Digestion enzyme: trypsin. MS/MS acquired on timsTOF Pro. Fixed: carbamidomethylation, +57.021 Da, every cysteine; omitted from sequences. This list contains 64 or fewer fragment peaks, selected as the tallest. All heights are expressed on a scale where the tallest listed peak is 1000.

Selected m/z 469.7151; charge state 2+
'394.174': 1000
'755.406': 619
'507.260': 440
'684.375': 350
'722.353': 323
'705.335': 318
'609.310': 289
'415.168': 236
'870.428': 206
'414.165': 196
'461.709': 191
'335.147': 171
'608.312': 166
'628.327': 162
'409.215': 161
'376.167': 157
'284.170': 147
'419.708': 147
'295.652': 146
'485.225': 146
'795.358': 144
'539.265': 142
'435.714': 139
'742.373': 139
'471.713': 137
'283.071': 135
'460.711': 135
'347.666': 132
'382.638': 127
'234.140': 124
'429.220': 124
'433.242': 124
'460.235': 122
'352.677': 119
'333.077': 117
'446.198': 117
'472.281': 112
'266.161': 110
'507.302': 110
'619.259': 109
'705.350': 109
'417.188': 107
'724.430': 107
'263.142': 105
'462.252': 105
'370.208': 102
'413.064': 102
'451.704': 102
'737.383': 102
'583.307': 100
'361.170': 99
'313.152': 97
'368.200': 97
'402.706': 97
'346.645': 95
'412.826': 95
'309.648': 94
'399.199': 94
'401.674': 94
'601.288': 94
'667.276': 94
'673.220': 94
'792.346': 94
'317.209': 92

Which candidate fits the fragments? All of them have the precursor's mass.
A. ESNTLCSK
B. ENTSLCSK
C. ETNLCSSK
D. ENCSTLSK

(A)
How many b and y ions match? 4 for A, 2 for B, 0 for C and 0 for D.

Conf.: 99%
Identified fragments: 394.174 [y3]; 507.260 [y4]; 722.353 [y6]; 705.335 [y6-17]; 414.165 [b4-18]; 608.312 [y5]; 376.167 [y3-18]; 295.652 [y5-18^2+]; 460.711 [parent-18^2+]; 352.677 [y6-18^2+]; 792.346 [y7-17]